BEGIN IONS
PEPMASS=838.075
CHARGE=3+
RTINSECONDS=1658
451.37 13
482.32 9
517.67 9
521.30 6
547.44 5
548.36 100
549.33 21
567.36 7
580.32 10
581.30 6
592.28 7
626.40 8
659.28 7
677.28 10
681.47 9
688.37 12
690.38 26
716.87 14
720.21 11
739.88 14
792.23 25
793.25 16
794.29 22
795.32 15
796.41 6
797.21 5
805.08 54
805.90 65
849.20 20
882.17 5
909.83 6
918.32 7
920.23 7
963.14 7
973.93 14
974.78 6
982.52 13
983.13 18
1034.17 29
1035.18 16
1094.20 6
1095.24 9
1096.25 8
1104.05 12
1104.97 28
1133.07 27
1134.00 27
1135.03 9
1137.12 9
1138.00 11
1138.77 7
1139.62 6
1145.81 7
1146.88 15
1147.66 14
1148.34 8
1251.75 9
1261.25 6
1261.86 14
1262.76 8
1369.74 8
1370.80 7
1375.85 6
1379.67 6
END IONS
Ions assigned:
451.37  y1
548.36  y2
677.28  y3
792.23  y4
920.23  y5
626.40  y8^2
1379.67  y9
690.38  y9^2
739.88  y10^2
521.30  b2
592.28  b3
720.21  b5
849.20  b6
517.67  b9^2
567.36  b10^2
688.37  b12^2
716.87  b13^2
918.32  b16^2
983.13  b17^2
659.28  y3-H2O
681.47  y9-H2O^2
973.93  b17-H2O^2
549.33  y2 isotope
793.25  y4 isotope
Interpretation: (+304.21)-SEAGAEGGAVQNGC(+57.02)QDEPK(+304.21)
Reliability: very strong, 99%
Theoretical neutral mass: 2511.2121 Da
Matched intensity: 42%
Cleavages seen: 14 of 18
Source protein: Adenylate cyclase type 9 (Adcy9, M0R5U4)
Location: 641-659
Measured neutral mass: 2511.203 Da
Stretches of unproven order: S1-E2, G4-A5, G7-A9

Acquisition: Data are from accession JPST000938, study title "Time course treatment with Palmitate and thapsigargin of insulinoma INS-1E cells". The origin of the sample is Rattus rattus. Sample conditions: material: INS-1E insulinoma cells; strain: INS-1E. For digestion, trypsin was used. The instrument was LTQ Orbitrap Velos, and the fragmentation method was CID. Fragments were measured at unit resolution, so match them within 0.5 m/z.